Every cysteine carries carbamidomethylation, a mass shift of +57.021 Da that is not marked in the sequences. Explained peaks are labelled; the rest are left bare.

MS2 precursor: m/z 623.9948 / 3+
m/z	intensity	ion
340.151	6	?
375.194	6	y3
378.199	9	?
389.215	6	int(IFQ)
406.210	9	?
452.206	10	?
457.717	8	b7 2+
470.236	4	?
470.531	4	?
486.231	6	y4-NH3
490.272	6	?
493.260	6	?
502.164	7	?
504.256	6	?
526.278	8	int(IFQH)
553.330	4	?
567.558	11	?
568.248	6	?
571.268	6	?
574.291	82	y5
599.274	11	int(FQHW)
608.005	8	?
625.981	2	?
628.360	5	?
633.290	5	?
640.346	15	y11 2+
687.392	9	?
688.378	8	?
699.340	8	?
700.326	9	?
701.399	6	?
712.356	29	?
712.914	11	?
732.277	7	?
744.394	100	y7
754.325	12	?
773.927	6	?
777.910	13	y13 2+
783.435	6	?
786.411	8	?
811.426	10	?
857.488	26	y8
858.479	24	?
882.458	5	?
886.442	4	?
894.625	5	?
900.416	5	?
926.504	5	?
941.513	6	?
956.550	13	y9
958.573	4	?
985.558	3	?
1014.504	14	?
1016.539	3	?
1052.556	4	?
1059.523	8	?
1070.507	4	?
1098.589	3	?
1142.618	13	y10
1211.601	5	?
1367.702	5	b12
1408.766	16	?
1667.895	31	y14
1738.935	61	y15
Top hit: MAIFQHWVLGLAQEAR (confident)
Mods: none; Molecular formula: C86H132N24O21S; Intensity explained: 53%; Bond coverage: 11 of 15; From protein: Transmembrane protein 270 (Tmem270, Q6UJB9); Protein's organism: Mus musculus; Precursor neutral mass: 1868.963 Da; Order not fixed by the main ion series: F4-Q5, G10-L11, E14-R16

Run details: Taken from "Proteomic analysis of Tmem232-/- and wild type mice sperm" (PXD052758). Taxon: Mus musculus. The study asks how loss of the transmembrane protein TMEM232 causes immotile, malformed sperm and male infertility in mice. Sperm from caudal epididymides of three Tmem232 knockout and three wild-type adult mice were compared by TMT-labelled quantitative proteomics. Digestion protease: trypsin. Instrument of acquisition: timsTOF Pro. Fragments with a clear isotope pattern were recalculated as singly charged ions.